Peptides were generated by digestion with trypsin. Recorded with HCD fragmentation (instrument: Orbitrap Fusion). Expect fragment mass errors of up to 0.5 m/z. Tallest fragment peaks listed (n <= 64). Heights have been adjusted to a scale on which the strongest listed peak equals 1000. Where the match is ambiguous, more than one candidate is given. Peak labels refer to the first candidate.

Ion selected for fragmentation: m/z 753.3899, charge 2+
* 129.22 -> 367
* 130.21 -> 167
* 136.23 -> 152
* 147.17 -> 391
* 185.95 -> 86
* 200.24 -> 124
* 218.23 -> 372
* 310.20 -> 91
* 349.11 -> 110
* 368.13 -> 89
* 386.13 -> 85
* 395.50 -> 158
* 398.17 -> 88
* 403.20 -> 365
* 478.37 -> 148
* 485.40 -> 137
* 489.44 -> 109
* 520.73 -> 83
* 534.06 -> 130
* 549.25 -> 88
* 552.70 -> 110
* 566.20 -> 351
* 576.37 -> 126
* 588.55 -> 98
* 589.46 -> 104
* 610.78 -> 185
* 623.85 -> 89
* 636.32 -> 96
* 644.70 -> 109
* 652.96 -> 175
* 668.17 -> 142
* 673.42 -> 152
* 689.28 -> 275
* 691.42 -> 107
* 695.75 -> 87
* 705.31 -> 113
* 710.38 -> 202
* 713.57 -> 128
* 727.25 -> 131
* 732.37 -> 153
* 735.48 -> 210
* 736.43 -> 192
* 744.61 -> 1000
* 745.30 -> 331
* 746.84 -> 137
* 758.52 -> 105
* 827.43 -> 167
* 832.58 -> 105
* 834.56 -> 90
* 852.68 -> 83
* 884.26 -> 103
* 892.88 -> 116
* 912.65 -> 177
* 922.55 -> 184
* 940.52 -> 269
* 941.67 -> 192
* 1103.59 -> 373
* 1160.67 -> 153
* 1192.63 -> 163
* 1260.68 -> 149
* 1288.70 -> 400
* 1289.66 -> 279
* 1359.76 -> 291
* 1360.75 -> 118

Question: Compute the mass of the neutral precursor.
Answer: In daltons, 1504.765, from (m/z − 1.00728) × 2.

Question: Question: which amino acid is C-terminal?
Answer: K (lysine).

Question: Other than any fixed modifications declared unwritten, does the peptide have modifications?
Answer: No modification to report.

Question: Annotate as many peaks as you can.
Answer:
ion	m/z
y1	147.17
y2	218.23
y4	403.20
y5	566.20
y8	922.55
y10 2+	589.46
b5	485.40
b8	827.43
b9	940.52
b10	1103.59
b12	1288.70
y1-H2O	129.22
y2-H2O	200.24
a12	1260.68
b11 or y10-NH3	1160.67
b13 or y13-NH3	1359.76
parent-H2O 2+	744.61
parent-NH3 2+	745.30
immonium Y	136.23
b9 M+1	941.67
b12 M+1	1289.66

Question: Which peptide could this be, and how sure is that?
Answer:
- EAAGRVENIYGQAK (prob. 99%)

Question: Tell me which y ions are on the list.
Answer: y1, y2, y4, y5, y8 and y10.

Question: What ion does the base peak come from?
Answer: m/z 744.61 is identified as parent-H2O 2+, representing the whole peptide after loss of water.